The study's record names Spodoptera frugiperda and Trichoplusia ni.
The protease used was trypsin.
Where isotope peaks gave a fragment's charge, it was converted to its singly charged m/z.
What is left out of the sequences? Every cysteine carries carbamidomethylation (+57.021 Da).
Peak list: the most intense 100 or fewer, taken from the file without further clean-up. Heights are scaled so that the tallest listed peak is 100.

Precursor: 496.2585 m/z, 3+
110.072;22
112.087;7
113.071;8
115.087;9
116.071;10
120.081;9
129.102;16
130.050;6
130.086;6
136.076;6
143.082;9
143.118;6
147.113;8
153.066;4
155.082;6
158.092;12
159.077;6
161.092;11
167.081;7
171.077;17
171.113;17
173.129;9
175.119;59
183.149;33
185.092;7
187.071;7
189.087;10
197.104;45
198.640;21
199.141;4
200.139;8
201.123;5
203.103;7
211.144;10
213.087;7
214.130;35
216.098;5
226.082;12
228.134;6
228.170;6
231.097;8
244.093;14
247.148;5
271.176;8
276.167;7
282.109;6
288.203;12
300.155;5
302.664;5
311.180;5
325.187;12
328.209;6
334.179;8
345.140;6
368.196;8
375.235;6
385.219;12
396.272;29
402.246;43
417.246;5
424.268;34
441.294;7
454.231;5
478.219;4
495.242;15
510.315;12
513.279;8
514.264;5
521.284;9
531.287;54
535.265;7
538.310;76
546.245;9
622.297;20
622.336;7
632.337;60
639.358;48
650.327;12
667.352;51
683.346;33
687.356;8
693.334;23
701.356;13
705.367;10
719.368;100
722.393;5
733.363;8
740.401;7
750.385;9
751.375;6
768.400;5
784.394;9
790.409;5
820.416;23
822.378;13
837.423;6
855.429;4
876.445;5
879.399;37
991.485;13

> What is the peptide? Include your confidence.
1. GRPINETSTENLR: 0.99

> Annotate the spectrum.
y1 175.119 | y2 288.203 | y3 402.246 | y4 531.287 | y5 632.337 | y6 719.368 | y7 820.416 | b2 214.130 | b3 311.180 | b4 424.268 | b5 538.310 | b6 667.352 | b6 2+ 334.179 | b7 768.400 | b8 855.429 | y1-NH3 158.092 | y2-NH3 271.176 | y3-NH3 385.219 | y4-H2O 513.279 | y4-NH3 514.264 | y6-H2O 701.356 | b2-NH3 197.104 | b5-NH3 521.284 | b6-NH3 650.327 | b7-H2O 750.385 | b7-NH3 751.375 | b8-H2O 837.423 | a4 396.272 | a5 510.315 | a6 639.358 | a7 740.401 | int. TS-CO 161.092 | int. TS-H2O 171.077 | int. PI-CO 183.149 | int. TS 189.087 | int. IN-CO 200.139 | int. ET-CO 203.103 | int. PI 211.144 | int. ET-H2O 213.087 | int. NE-CO 216.098 | int. NE-H2O 226.082 | int. IN 228.134 | int. ET 231.097 | int. NE 244.093 | int. PIN 325.187 | int. NET 345.140 | int. PINE 454.231 | Imm-R-NH3 112.087

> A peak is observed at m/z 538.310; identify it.
mz=538.310; ion=b5; description=the first 5 residues (GRPIN), charge 1+